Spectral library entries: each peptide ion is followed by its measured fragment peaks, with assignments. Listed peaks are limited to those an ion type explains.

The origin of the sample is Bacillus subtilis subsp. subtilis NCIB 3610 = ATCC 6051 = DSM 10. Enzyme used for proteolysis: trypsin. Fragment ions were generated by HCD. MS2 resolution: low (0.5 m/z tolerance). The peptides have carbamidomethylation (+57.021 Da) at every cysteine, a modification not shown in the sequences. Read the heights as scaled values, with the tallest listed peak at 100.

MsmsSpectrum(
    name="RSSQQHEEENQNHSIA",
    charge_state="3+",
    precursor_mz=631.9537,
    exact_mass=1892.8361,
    mass=np.array([216.12, 331.09, 362.80, 427.37, 448.12, 459.25, 535.82, 541.25, 558.73, 564.80, 587.17, 588.20, 602.35, 626.27, 724.24, 734.21, 1041.35, 1042.35]),
    relInt=np.array([6, 6, 22, 39, 22, 7, 40, 8, 100, 68, 46, 23, 42, 45, 15, 19, 8, 7]),
    label=["a2", "b3", "b6(2+)", "b7(2+) or y4", "y8-NH3(2+) or y8-H2O(2+)", "b4", "b13(3+)", "y5", "b14-H2O(3+)", "b14(3+)", "b5", "b5 13C", "b15(3+)", "parent-H2O(3+)", "b6", "b12(2+)", "y9", "y9 13C"]
)
Confidence in the match: confident

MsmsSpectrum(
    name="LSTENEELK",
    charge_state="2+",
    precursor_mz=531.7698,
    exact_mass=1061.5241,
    mass=np.array([201.18, 243.09, 260.14, 274.17, 302.09, 371.12, 389.26, 390.24, 413.04, 522.98, 632.20, 633.31, 674.18, 761.29, 762.29, 916.37, 917.40]),
    relInt=np.array([11, 5, 14, 9, 22, 6, 23, 4, 4, 20, 63, 10, 4, 100, 32, 14, 4]),
    label=["b2", "y2-NH3", "y2", "a3", "b3", "y3-H2O", "y3", "y3 13C", "b4-H2O", "parent-H2O(2+)", "y5", "y5 13C", "b6", "y6", "y6 13C", "b8", "b8 13C"]
)
Confidence in the match: confident

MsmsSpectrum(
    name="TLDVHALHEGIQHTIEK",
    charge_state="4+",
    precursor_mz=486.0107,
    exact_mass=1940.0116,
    mass=np.array([215.16, 276.18, 330.17, 389.16, 444.21, 463.44, 490.19, 505.08, 537.28, 538.34, 576.48, 627.29, 688.46, 755.28, 925.42]),
    relInt=np.array([35, 41, 25, 17, 17, 17, 20, 79, 15, 34, 100, 27, 48, 13, 13]),
    label=["b2", "y2", "b3", "y3", "b8(2+)", "y8(2+)", "y4", "y13(3+)", "b10(2+)", "y14(3+) or a5", "y15(3+)", "y5", "y12(2+)", "y6", "y8"]
)
Confidence in the match: confident

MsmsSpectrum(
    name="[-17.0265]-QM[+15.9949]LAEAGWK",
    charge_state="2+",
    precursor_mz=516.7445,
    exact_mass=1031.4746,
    mass=np.array([259.07, 333.20, 344.19, 354.12, 372.15, 390.21, 443.21, 461.16, 462.19, 590.17, 591.23, 661.24, 662.20, 774.29, 775.36]),
    relInt=np.array([100, 17, 34, 9, 84, 31, 25, 66, 11, 53, 15, 74, 18, 52, 20]),
    label=["b2", "y2", "a3", "b3-H2O", "b3 or y3-H2O", "y3", "b4", "y4", "y4 13C", "y5", "y5 13C", "y6", "y6 13C", "y7", "y7 13C"]
)
Confidence in the match: confident

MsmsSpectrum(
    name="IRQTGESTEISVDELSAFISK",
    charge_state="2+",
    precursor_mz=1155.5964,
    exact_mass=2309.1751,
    mass=np.array([216.11, 234.17, 253.13, 347.07, 494.24, 495.16, 499.20, 538.38, 556.23, 565.35, 652.37, 653.46, 685.24, 686.30, 708.86, 765.43, 829.98, 855.38, 873.56, 876.42, 894.49, 1002.47, 1003.33, 1009.48, 1115.51, 1116.46, 1146.87, 1195.65]),
    relInt=np.array([18, 100, 8, 53, 53, 6, 9, 5, 6, 22, 36, 6, 28, 5, 19, 21, 16, 6, 23, 5, 19, 43, 11, 17, 55, 12, 30, 19]),
    label=["y2-H2O", "y2", "b2-NH3", "y3", "y4", "y4 13C", "b4", "b5-H2O", "b5", "y5", "y6", "y6 13C", "b6", "b6 13C", "b13(2+)", "y7", "b15(2+)", "b8-H2O", "b8 or b16(2+)", "y8-H2O", "y8", "b9", "b9 13C", "y9", "b10", "b10 13C", "parent-H2O(2+)", "y11"]
)
Confidence in the match: confident